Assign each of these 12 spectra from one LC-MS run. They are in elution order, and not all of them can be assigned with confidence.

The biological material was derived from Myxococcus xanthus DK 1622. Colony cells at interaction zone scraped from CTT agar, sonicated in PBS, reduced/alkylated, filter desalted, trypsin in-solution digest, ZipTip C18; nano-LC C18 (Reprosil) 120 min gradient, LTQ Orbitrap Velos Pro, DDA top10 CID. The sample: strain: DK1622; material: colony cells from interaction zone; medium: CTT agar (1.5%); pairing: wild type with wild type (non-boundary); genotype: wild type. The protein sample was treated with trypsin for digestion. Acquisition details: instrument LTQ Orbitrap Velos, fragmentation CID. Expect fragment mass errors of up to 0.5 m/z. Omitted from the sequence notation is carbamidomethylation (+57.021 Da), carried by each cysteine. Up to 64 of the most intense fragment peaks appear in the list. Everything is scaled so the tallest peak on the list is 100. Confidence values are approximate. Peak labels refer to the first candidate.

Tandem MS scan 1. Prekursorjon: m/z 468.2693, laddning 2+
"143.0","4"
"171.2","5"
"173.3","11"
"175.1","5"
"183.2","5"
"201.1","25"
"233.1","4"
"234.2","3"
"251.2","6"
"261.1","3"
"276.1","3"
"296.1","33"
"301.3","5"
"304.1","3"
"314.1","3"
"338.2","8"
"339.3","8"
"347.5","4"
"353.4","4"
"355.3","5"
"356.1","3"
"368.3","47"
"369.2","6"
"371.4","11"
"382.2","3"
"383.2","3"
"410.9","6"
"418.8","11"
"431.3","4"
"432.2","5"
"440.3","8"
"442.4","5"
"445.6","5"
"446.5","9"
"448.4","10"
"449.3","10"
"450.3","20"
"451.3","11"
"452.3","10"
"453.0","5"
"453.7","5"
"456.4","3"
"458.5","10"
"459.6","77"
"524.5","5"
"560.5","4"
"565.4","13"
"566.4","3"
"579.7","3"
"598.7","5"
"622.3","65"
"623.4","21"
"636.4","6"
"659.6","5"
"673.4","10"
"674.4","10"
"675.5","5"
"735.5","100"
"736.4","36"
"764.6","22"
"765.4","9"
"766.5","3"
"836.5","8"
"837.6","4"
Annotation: y1 +R = 175.1; y2 +Y = 338.2; y4 +VQ = 565.4; y5 +G = 622.3; y6 +L = 735.5; y6++ = 368.3; y7 +T = 836.5; y7++ = 418.8; b2 +VT = 201.1; b4 +LG = 371.4; y3-NH3 = 449.3; b2-H2O = 183.2; b3-H2O = 296.1; b4-H2O = 353.4; a2 = 173.3; p-H2O++ = 459.6; y4 isotope = 566.4; y5 isotope = 623.4; y6 isotope = 736.4; y7 isotope = 837.6
Suggested sequence: VTLGVQYR
How sure: very strong
Source protein: Outer membrane protein P1 (MXAN_7040, Q1CWS0)

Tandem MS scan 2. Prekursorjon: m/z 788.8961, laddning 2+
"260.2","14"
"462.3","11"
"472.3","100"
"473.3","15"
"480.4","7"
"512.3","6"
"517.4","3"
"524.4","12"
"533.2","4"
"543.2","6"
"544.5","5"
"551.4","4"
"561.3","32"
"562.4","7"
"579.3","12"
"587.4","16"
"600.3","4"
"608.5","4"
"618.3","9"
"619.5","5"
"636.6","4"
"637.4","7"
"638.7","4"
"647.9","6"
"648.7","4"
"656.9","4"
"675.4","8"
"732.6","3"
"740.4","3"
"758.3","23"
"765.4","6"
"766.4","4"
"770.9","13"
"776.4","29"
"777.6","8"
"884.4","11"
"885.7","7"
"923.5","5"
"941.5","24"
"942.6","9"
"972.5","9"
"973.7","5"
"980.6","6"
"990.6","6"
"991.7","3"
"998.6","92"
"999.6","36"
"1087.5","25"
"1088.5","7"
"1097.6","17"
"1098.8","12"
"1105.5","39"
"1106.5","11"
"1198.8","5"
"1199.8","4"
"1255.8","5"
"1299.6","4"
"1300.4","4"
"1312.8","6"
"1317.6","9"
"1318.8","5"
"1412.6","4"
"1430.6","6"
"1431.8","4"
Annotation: y2 +IK = 260.2; y4 +PD = 472.3; y5 +D = 587.4; y8 +TPV = 884.4; y9 +G = 941.5; y10 +G = 998.6; y11 +V = 1097.6; y12 +T = 1198.8; y13 +G = 1255.8; y14 +G = 1312.8; y14++ = 656.9; b5 = 480.4; b6 +V = 579.3; b11 = 990.6; b12 +D = 1105.5; b14 +PD = 1317.6; b15 +I = 1430.6; y7-H2O = 765.4; y9-H2O = 923.5; y10-H2O = 980.6; b5-H2O = 462.3; b6-H2O = 561.3; b7-H2O = 618.3; b8-H2O = 675.4; b9-H2O = 776.4; b11-H2O = 972.5; b12-H2O = 1087.5; b14-H2O = 1299.6; b15-H2O = 1412.6; a6 = 551.4; a7 = 608.5; y4 isotope = 473.3; b6-H2O isotope = 562.4; b9-H2O isotope = 777.6; y9 isotope = 942.6; b11-H2O isotope = 973.7; b11 isotope = 991.7; y10 isotope = 999.6; b12-H2O isotope = 1088.5; y11 isotope = 1098.8; b12 isotope = 1106.5; y12 isotope = 1199.8; b14 isotope = 1318.8; b15 isotope = 1431.8
Suggested sequence: YTGGTVGGTPVDPDIK
How sure: very strong

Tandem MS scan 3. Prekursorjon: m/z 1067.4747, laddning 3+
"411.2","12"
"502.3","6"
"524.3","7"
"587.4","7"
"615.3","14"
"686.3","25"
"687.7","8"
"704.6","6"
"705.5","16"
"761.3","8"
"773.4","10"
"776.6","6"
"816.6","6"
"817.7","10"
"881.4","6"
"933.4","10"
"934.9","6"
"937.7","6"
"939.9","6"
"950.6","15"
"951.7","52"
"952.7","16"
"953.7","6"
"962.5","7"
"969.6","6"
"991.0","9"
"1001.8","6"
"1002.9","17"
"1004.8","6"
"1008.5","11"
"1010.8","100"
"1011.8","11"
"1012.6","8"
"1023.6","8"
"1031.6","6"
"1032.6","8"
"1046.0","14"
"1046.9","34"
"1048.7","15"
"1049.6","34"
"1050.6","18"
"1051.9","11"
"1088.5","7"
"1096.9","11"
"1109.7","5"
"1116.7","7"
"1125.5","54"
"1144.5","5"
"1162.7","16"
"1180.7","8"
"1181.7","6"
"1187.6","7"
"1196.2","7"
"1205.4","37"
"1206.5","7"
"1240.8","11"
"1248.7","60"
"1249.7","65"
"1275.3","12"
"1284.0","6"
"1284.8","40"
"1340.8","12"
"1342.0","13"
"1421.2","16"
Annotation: y7 = 776.6; y12++ = 705.5; y16++ = 962.5; y17++ +P = 1010.8; y18++ +A = 1046.9; y19++ +T = 1096.9; y20++ +G = 1125.5; y21++ +C = 1205.4; y23++ +AS = 1284.8; y25++ +CL = 1421.2; y26+++ +E = 991.0; b9 = 1008.5; b20++ = 1144.5; y9-H2O = 1032.6; y20-H2O++ = 1116.7; b4-H2O = 502.3; b5-H2O = 615.3; b6-H2O = 686.3; b7-H2O = 773.4; b8-H2O = 933.4
Suggested sequence: ETECLASCGTAPCLQIN[Deamidated]EDHHESLTQAK
How sure: weak
Could also be: ETECLASCGTAPCLQ[Deamidated]INEDHHESLTQAK (weak); ETECLASCGTAPCLQINEDHHESLTQAK with an M+1 precursor (very weak)
Source protein: NADH dehydrogenase I, E subunit (MXAN_1086, Q1DDC7)

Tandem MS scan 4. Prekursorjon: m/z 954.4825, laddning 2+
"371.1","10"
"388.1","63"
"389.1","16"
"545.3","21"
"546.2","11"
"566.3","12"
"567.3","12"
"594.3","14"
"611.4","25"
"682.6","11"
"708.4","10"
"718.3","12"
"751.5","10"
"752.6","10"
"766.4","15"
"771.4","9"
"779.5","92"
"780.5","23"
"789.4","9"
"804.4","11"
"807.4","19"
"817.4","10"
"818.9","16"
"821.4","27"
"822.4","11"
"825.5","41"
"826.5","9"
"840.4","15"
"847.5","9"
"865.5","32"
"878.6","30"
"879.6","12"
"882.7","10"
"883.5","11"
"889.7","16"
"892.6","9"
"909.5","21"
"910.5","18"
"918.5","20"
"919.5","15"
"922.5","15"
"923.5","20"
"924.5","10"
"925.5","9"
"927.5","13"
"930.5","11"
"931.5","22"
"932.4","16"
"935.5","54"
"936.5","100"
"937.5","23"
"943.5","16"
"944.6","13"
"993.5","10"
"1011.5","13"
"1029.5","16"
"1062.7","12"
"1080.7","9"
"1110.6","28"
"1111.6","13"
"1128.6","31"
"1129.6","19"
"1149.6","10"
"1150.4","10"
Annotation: y6 = 682.6; y7 +P = 779.5; y8 +V = 878.6; y9 +D = 993.5; y17++ = 889.7; b10 = 1029.5; b11 +V = 1128.6; b10-H2O = 1011.5; b11-H2O = 1110.6; y7 isotope = 780.5; y8 isotope = 879.6; b11-H2O isotope = 1111.6; b11 isotope = 1129.6
Suggested sequence: EAAHGSTFLDVPPELPAR with an M+1 precursor
How sure: strong
Source protein: SWIM zinc finger domain protein (MXAN_0141, Q1DFZ9)

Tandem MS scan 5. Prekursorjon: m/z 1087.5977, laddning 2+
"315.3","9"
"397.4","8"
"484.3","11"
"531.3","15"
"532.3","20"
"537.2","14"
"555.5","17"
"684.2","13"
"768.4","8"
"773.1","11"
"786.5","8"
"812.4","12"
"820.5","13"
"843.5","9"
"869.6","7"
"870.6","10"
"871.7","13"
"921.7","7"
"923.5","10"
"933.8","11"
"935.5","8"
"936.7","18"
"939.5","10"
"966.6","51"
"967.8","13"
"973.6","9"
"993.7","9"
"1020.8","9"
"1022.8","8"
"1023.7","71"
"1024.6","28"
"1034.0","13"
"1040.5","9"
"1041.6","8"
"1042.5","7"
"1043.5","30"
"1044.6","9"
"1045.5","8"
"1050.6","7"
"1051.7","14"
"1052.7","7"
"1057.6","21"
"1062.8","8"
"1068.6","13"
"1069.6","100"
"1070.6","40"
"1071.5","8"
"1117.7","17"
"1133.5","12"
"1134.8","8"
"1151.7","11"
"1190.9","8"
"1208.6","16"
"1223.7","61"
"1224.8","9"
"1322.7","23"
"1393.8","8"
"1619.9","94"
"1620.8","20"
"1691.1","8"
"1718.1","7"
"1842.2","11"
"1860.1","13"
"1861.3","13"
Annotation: y3 +PAK = 315.3; y10 = 812.4; y11 +G = 869.6; y12 +P = 966.6; y13 +G = 1023.7; y15 +EA = 1223.7; y16 +V = 1322.7; y17 +A = 1393.8; y19 +PE = 1619.9; b4 = 397.4; b6 +SA = 555.5; b12 = 1151.7; b13 +G = 1208.6; b20 = 1718.1; b22 +AA = 1860.1; b11-H2O = 1062.8; b5 or y12++ = 484.3; y12 isotope = 967.8; y13 isotope = 1024.6; y15 isotope = 1224.8; y19 isotope = 1620.8; b22 isotope = 1861.3
Suggested sequence: LAVISAPEAVEAGPGAAAAAAAPAK
How sure: very strong
Source protein: Large ribosomal subunit protein bL25 (rplY, Q1D293)

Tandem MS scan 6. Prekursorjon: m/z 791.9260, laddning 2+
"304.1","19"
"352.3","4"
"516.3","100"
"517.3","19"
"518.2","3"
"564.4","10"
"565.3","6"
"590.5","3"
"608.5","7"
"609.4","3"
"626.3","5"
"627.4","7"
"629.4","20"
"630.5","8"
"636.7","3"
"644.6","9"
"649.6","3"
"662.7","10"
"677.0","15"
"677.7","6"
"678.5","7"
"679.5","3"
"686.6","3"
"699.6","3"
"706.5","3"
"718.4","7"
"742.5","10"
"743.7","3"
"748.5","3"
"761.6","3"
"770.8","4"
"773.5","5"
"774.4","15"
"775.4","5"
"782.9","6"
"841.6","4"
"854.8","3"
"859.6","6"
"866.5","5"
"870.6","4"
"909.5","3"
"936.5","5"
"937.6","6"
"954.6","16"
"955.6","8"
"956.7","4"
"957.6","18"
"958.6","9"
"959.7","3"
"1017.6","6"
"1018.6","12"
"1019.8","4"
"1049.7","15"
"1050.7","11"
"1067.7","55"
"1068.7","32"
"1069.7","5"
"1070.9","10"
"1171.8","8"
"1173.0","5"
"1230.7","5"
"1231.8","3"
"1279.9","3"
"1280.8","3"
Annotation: y2 +ER = 304.1; y4 +PD = 516.3; y5 +I = 629.4; y6 +I = 742.5; y7 +Q = 870.6; y8 +S = 957.6; y9 +L = 1070.9; y10 +T = 1171.8; b7 = 626.3; b9 +SQ = 841.6; b10 +I = 954.6; b11 +I = 1067.7; b13 +PD = 1279.9; b7-H2O = 608.5; b10-H2O = 936.5; b10-NH3 = 937.6; b11-H2O = 1049.7; p-H2O++ = 782.9; y4 isotope = 517.3; b7-H2O isotope = 609.4; y5 isotope = 630.5; y6 isotope = 743.7; b10 isotope = 955.6; y8 isotope = 958.6; b11 isotope = 1068.7
Suggested sequence: TGGPVTLSQIIPDER
How sure: very strong
Source protein: General secretion pathway protein D (gspD, Q1D9E0)

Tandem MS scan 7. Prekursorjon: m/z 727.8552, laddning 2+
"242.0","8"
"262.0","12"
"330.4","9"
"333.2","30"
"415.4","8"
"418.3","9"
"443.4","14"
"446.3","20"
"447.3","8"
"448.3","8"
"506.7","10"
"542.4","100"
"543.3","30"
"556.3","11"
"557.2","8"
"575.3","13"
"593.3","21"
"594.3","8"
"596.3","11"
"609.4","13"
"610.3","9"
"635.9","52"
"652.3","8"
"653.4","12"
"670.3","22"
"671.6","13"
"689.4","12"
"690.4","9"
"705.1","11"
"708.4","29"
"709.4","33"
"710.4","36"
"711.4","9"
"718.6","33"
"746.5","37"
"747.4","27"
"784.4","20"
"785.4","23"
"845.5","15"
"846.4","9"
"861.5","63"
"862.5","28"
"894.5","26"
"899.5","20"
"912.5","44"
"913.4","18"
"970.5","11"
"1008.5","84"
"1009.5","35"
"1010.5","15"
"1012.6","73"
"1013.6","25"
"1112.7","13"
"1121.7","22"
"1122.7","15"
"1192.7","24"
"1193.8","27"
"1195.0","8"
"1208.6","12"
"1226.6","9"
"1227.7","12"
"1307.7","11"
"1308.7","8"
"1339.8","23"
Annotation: y5 = 542.4; y6 +F = 689.4; y7 +G = 746.5; y8 +D = 861.5; y9 +F = 1008.5; y10 +L = 1121.7; y11 +A = 1192.7; b2 +TC = 262.0; b3 +A = 333.2; b4 +L = 446.3; b5 +F = 593.3; b6 +D = 708.4; b8 +GF = 912.5; b11 +PAQ = 1208.6; b12 +V = 1307.7; b5-H2O = 575.3; b8-H2O = 894.5; a4 = 418.3; p-H2O++ = 718.6; y5 isotope = 543.3; b5 isotope = 594.3; y8 isotope = 862.5; b8 isotope = 913.4; y10 isotope = 1122.7; b12 isotope = 1308.7
Suggested sequence: TCALFDGFPAQVK with an M+1 precursor
How sure: strong

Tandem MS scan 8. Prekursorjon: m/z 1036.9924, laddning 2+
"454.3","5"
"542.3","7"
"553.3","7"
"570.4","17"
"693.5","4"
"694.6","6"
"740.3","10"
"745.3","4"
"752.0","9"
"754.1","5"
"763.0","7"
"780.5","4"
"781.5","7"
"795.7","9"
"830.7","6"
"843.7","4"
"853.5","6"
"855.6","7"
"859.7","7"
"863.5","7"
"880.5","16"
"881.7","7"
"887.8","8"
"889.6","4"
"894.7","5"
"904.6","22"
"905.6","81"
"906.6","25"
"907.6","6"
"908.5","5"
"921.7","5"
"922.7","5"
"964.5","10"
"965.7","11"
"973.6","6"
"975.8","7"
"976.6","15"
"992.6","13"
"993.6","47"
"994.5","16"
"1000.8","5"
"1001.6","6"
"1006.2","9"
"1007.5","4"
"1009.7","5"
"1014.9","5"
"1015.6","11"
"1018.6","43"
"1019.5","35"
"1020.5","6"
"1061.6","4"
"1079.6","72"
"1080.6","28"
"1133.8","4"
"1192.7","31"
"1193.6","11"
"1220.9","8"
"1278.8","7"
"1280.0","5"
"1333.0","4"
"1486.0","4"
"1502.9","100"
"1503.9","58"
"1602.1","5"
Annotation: y6 = 740.3; y7 +L = 853.5; y9 +PE = 1079.6; y10 +L = 1192.7; y13 +PNV = 1502.9; y13++ = 752.0; b6 = 570.4; b8 +PN = 781.5; b9 +V = 880.5; b10 +L = 993.6; y8-H2O = 964.5; y9-H2O = 1061.6; b5-NH3 = 454.3; b6-NH3 = 553.3; b9-NH3 = 863.5; b10-NH3 = 976.6; a6 = 542.3; a10 = 965.7; b9 isotope = 881.7; b10 isotope = 994.5; y9 isotope = 1080.6; y10 isotope = 1193.6; y13 isotope = 1503.9
Suggested sequence: ADAVNVPNVLPELSM[Oxidation]DDTR with an M+1 precursor
How sure: strong
Source protein: TonB dependent receptor (MXAN_4559, Q1D3P6)

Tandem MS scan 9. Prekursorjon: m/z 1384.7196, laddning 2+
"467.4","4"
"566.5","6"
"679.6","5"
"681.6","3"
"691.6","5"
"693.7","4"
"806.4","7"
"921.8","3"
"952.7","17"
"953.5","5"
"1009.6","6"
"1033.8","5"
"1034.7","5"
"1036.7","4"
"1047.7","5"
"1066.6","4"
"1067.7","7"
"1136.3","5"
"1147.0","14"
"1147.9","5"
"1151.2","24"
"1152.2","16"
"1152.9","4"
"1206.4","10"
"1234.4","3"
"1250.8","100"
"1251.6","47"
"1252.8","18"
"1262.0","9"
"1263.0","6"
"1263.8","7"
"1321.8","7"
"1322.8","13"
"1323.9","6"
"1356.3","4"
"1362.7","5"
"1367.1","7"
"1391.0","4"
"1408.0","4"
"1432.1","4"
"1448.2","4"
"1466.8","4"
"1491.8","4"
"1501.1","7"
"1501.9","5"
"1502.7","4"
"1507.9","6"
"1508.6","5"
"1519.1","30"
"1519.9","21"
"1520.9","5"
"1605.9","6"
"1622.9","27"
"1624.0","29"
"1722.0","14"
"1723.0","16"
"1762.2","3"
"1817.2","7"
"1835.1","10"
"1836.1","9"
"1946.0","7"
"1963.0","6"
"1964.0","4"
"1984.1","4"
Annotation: y4 = 566.5; y5 +D = 681.6; y8 +PSS = 952.7; y9 +G = 1009.6; y10 +G = 1066.6; y12 +PS = 1250.8; y13 +A = 1321.8; y15 +EG = 1507.9; y16 +D = 1622.9; y17 +V = 1722.0; y18 +I = 1835.1; y19 +Q = 1963.0; y22++ +PQL = 1151.2; b6 = 693.7; b9 +LQI = 1047.7; b10 +V = 1147.0; b11 +D = 1262.0; b12 +E = 1391.0; b14 +GA = 1519.1; b18 = 1817.2; y16-NH3 = 1605.9; y23-H2O++ = 1206.4; b14-H2O = 1501.1; y8 isotope = 953.5; b10 isotope = 1147.9; y12 isotope = 1251.6; b11 isotope = 1263.0; b14 isotope = 1519.9; y16 isotope = 1624.0; y17 isotope = 1723.0; y18 isotope = 1836.1; y19 isotope = 1964.0
Suggested sequence: ILLQPQLQIVDEGAPSGGPSSDMFLR
How sure: very strong
Source protein: Porin (MXAN_5855, Q1D031)

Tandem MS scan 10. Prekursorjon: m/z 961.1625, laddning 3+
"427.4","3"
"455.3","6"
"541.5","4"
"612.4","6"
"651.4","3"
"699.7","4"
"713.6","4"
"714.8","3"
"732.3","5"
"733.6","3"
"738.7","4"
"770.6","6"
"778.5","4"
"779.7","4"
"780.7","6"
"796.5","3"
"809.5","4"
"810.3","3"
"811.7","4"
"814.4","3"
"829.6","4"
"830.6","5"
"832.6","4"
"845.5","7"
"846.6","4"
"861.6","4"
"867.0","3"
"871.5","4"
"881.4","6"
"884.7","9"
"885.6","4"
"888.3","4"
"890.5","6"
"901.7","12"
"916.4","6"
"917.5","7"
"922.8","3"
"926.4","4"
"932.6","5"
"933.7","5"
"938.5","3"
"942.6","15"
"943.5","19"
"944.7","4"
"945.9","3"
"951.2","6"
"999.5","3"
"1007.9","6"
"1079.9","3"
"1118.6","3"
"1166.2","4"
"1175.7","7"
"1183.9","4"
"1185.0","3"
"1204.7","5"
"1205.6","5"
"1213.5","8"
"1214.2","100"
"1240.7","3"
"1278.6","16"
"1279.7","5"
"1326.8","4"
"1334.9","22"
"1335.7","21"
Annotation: y5 = 541.5; y6 +A = 612.4; y8 +GT = 770.6; y16++ = 845.5; y17++ +L = 901.7; y22++ = 1214.2; y23++ +E = 1278.6; y24++ +L = 1334.9; b4 = 455.3; y18-H2O++ = 942.6; y24-H2O+++ = 884.7
Suggested sequence: LVLEPWELVLECHGGTYN[Deamidated]GTAPAVVR
How sure: strong
Source protein: SWIM zinc finger domain protein (MXAN_0141, Q1DFZ9)

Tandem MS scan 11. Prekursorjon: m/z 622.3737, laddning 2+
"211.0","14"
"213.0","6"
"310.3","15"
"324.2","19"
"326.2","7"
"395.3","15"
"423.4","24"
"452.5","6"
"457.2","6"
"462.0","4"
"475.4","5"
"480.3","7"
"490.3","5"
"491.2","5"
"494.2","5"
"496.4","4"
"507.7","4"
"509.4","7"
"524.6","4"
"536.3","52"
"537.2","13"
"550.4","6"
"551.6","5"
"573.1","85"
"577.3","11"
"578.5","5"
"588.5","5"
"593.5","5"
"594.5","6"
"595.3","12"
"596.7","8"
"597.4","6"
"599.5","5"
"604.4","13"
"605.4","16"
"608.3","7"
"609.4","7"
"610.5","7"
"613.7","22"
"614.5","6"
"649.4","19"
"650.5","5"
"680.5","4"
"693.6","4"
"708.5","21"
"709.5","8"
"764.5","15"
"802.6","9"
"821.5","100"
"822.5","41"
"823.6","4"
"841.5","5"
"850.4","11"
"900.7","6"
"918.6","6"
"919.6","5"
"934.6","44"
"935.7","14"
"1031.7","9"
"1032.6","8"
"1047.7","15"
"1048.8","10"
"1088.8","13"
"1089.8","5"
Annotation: y2 +GH = 213.0; y3 +L = 326.2; y5 +PL = 536.3; y6 +I = 649.4; y7 +D = 764.5; y8 +G = 821.5; y9 +L = 934.6; y10 +L = 1047.7; y11++ +P = 573.1; b3 +VPL = 310.3; b4 +L = 423.4; b5 +G = 480.3; b6 +D = 595.3; b7 +I = 708.5; b9 +PL = 918.6; b10 +L = 1031.7; b11 +G = 1088.8; b9-H2O = 900.7; a4 = 395.3; a5 = 452.5; a7 = 680.5; p-H2O++ = 613.7; y5 isotope = 537.2; y6 isotope = 650.5; b7 isotope = 709.5; y8 isotope = 822.5; y9 isotope = 935.7; y10 isotope = 1048.8; b11 isotope = 1089.8
Suggested sequence: VPLLGDIPLLGH
How sure: very strong
Source protein: General secretion pathway protein D (gspD, Q1D9E0)

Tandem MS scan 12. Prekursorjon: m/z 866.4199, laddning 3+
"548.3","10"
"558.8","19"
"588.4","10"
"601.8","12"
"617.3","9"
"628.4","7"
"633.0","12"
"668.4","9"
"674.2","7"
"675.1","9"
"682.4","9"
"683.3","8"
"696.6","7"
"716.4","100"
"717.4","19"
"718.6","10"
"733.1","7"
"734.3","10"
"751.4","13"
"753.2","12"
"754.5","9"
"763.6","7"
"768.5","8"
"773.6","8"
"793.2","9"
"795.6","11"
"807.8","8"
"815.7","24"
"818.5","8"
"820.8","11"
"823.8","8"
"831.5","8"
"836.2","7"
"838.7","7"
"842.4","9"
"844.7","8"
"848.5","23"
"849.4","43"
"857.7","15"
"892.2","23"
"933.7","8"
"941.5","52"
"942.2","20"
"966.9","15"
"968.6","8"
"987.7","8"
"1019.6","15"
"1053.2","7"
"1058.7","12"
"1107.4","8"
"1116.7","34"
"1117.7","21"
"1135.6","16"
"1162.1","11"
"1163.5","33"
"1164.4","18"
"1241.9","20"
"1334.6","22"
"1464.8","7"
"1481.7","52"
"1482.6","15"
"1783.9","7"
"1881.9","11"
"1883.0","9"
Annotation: y4 = 548.3; y6 +PA = 716.4; y7 +V = 815.7; y9 +GF = 1019.6; y10 +P = 1116.7; y10++ = 558.8; b11 = 1058.7; b13 +FE = 1334.6; b14 +F = 1481.7; b16++ +PG = 818.5; b17++ +F = 892.2; b18 +V = 1881.9; b18++ = 941.5; b21++ +PAY = 1107.4; b22++ +I = 1163.5; b23++ +R = 1241.9; b14-NH3 = 1464.8; y6 isotope = 717.4; y10 isotope = 1117.7; b14 isotope = 1482.6; b18 isotope = 1883.0
Suggested sequence: GQAELGGMENAFEFPGFVPAYIRP
How sure: strong
Source protein: Urocanate hydratase (hutU, Q1D4A7)